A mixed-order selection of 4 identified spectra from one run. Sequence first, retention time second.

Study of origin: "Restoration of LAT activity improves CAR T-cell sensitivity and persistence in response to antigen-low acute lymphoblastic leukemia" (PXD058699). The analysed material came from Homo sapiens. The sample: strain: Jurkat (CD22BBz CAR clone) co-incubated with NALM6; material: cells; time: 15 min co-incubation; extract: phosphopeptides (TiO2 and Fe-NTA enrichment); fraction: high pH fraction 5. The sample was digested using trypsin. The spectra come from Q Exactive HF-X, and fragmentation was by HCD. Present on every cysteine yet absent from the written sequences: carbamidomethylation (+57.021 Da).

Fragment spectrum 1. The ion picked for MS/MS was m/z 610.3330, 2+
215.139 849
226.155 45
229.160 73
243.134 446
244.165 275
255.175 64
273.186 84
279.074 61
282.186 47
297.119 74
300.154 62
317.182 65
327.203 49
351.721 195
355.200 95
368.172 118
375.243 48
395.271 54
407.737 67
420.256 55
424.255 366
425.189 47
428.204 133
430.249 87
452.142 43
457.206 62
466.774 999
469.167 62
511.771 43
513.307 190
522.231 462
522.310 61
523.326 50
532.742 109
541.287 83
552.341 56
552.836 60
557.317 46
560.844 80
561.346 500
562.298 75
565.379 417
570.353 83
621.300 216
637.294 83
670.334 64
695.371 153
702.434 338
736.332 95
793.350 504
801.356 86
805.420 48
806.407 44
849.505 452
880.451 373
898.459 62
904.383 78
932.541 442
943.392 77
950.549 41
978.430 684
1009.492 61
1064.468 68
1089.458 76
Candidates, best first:
#1 GK[Label:2H(4)]T[Phospho]FHGLLTR[Label:13C(6)]	almost certain, 99%
Fragment assignments: 466.774: y8-H3PO4 2+; 561.346: prec-H3PO4 2+; 849.505: y7; 932.541: y8-H3PO4; 565.379: y5; 702.434: y6; 351.721: y6 2+; 273.186: b3-H3PO4; 420.256: b4-H3PO4; 395.271: y3; 282.186: y2; 557.317: b5-H3PO4
tR = 39.9 min

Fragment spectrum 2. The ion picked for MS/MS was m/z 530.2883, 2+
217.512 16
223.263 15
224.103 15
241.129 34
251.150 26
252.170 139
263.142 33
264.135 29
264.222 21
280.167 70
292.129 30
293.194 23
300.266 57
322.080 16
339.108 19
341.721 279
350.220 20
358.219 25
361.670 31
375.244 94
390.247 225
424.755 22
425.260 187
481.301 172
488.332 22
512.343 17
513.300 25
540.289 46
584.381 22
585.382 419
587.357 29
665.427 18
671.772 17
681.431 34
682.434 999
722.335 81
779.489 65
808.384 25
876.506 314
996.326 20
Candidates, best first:
#1 LS[Phospho]PPPLPPR[Label:13C(6)]	almost certain, 99%
Fragment assignments: 682.434: y6; 585.382: y5; 341.721: y6 2+; 390.247: y7 2+; 481.301: prec-H3PO4 2+; 375.244: y3; 280.167: b3-H3PO4; 779.489: y7; 587.357: b6-H3PO4; 358.219: y3-NH3; 293.194: y5 2+; 488.332: y4; 424.755: y8-H3PO4 2+
tR = 71.7 min

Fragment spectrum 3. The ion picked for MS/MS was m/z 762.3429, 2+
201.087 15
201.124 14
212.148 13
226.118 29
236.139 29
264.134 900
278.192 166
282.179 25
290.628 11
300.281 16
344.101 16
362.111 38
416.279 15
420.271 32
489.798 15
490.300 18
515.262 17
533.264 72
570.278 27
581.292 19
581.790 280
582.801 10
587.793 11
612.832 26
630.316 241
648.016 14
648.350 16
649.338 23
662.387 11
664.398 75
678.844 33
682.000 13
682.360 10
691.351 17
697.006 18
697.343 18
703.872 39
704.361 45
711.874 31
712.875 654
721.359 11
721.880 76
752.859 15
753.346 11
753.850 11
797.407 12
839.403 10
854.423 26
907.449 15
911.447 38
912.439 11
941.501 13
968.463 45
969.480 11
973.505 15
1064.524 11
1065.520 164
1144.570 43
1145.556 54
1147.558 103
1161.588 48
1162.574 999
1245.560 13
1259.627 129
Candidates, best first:
#1 S[Phospho]PPPPGGGNLGMNSR[Label:13C(6)]	almost certain, 99%
Fragment assignments: 1162.574: y12; 264.134: b3-H3PO4; 581.790: y12 2+; 630.316: y13 2+; 1065.520: y11; 1259.627: y13; 533.264: y11 2+; 1145.556: y12-NH3; 968.463: y10; 1144.570: y12-H2O; 362.111: b3; 911.447: y9; 678.844: y14 2+; 570.278: y5; 854.423: y8; 515.262: b6-H3PO4; 344.101: b3-H2O; 1245.560: b14-H3PO4; 797.407: y7
tR = 44.3 min

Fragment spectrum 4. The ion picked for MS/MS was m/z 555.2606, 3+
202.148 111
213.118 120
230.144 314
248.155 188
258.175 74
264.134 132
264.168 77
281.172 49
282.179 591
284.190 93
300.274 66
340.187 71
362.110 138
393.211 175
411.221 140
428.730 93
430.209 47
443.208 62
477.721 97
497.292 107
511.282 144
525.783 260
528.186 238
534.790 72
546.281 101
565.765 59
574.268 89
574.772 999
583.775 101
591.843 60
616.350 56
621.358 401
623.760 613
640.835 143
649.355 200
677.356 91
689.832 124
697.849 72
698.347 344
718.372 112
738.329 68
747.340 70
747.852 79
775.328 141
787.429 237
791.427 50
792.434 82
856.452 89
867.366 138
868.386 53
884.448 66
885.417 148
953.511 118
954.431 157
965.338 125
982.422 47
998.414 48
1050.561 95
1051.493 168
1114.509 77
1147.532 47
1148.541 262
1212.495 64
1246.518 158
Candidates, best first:
#1 AVDK[Label:2H(4)]PPS[Phospho]PS[Phospho]PIEMK[Label:2H(4)]	almost certain, 99%
Fragment assignments: 574.772: y10-H3PO4 2+; 623.760: y10 2+; 282.179: y2; 621.358: y5; 698.347: y12-H3PO4 2+; 1148.541: y10-H3PO4; 787.429: y7-H3PO4; 248.155: int. DK[Label:2H(4)]; 393.211: y3-H2O; 1051.493: y9-H3PO4; 1246.518: y10; 954.431: y8-H3PO4; 885.417: y7; 640.835: y11-H3PO4 2+; 411.221: y3; 362.110: int. PPS[Phospho]; 477.721: y8-H3PO4 2+; 264.168: y2-H2O; 340.187: int. PIE; 747.340: y12 2+; 738.329: y12-H2O 2+; 443.208: y7 2+; 868.386: y7-NH3
tR = 60.3 min